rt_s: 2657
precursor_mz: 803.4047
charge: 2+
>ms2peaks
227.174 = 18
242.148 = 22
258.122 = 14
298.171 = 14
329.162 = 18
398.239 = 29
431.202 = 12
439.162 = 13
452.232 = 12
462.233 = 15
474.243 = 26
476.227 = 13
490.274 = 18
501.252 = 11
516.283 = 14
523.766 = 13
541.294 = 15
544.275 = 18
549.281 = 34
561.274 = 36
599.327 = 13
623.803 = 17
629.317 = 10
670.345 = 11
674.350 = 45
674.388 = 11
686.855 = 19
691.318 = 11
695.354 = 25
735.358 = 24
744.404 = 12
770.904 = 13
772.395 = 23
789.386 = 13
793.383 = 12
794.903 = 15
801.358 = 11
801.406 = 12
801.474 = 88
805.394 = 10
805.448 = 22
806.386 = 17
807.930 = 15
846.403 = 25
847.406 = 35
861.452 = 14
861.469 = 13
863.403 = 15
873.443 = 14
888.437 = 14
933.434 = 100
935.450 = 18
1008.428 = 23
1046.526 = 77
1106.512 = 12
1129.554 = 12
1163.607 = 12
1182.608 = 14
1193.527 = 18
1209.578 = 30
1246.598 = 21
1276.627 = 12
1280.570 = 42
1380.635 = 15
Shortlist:
#1 LLVSSNQEWGLM(ox)GR (90%)
Formula: C69H112N20O22S; Precursor error: -2.0 ppm; Share of listed intensity explained: 14%; Bond coverage: 6 of 13
Peak identities: 1280.57 (y11), 549.28 (y5), 846.40 (y7-H2O), 735.36 (y6), 227.17 (b2), 1193.53 (y10), 794.90 (prec-NH3^2), 1106.51 (y9)

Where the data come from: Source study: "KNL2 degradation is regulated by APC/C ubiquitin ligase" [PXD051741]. The sample derives from Arabidopsis thaliana. Sample conditions: extract: IgG bead affinity purification, in-gel tryptic digest. Digestion enzyme: trypsin. MS instrument: maXis.